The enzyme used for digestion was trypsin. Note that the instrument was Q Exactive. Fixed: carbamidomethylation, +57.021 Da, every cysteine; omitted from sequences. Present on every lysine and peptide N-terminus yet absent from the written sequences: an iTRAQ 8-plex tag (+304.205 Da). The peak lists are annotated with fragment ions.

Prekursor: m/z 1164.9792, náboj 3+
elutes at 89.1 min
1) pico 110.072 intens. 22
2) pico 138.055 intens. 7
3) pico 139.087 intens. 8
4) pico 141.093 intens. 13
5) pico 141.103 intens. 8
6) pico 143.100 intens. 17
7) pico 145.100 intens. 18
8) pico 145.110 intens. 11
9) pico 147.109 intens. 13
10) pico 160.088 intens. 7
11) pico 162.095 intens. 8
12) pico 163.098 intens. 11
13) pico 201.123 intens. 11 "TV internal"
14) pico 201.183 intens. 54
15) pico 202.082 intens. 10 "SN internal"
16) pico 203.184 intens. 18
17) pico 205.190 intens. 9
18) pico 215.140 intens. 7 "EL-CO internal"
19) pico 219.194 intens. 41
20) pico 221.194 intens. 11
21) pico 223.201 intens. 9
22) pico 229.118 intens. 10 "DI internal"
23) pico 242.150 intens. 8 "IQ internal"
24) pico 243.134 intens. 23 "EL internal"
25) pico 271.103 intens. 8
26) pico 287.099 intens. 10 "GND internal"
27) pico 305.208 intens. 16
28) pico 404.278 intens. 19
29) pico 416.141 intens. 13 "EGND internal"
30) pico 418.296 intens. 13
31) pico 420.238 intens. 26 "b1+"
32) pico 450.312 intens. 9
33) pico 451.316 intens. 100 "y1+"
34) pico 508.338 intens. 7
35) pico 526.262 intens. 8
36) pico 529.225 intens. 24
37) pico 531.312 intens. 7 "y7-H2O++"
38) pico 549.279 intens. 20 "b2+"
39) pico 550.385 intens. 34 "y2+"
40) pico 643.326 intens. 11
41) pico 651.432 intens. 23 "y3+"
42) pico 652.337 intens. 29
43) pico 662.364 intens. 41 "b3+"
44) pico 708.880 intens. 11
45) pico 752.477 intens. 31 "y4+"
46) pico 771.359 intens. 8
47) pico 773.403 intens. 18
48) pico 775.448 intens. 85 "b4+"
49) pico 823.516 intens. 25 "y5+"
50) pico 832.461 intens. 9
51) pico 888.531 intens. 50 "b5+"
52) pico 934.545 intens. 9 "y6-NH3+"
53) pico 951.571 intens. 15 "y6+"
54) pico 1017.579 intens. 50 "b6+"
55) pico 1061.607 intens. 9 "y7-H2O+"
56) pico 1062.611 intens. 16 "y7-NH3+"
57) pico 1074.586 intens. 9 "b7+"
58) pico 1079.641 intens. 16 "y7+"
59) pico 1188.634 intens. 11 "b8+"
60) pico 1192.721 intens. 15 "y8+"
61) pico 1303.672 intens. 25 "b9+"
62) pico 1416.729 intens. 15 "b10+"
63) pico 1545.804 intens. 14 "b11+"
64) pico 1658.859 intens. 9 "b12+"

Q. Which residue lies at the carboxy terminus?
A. The residue is lysine (K).

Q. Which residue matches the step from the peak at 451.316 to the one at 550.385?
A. The gap amounts to 99.069; the matching residue is valine (V) at residue mass 99.068.

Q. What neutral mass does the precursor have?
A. The expression (m/z − 1.00728) × 3 evaluates to 3491.916 Da.

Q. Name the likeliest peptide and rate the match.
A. DELILEGNDIELVSNSAALIQQATTVK
Assignment confidence: 0.99

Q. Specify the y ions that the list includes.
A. y1, y2, y3, y4, y5, y6, y7 and y8.

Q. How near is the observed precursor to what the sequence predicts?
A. The calculated m/z comes out at 1164.9801, for an error of -0.8 ppm.

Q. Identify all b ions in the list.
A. b1, b2, b3, b4, b5, b6, b7, b8, b9, b10, b11 and b12.